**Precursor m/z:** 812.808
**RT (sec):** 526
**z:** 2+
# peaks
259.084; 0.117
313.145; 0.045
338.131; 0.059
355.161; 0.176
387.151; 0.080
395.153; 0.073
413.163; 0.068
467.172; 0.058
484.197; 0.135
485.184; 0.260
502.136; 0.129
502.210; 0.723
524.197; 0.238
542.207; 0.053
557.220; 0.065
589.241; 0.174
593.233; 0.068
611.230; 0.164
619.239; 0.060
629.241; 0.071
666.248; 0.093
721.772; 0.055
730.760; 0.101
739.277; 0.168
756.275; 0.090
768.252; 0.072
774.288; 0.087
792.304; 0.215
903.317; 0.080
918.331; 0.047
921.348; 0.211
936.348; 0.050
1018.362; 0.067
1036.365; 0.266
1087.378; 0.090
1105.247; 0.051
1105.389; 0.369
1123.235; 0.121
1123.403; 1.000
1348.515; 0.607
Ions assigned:
  502.210 y4
  589.241 y5
  413.163 b4
  542.207 b5
  629.241 b6
  792.304 b7
  921.348 b8
  1036.365 b9
  1123.403 b10
  1348.515 b12
  387.151 y3-18
  484.197 y4-18
  485.184 y4-17
  338.131 b3-18
  395.153 b4-18
  524.197 b5-18
  611.230 b6-18
  774.288 b7-18
  1018.362 b9-18
  1105.389 b10-18
  355.161 int PQE
First choice: EPEGESYEDSPQEE (very strong, 99%)
Modified residues: none; Formula: C66H93N15O33; Explained intensity: 77%; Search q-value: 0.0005; Protein match: Beta-synuclein (Sncb, Q91ZZ3); Protein's organism: Mus musculus; Measured neutral mass: 1623.601 Da; Order taken from the database: E1-G4, P11-Q12

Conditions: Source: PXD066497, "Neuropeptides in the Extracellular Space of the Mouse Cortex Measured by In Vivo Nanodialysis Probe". The sample was sourced from Mus musculus. Proteolytic digestion was not part of the sample preparation. Which instrument? timsTOF Pro.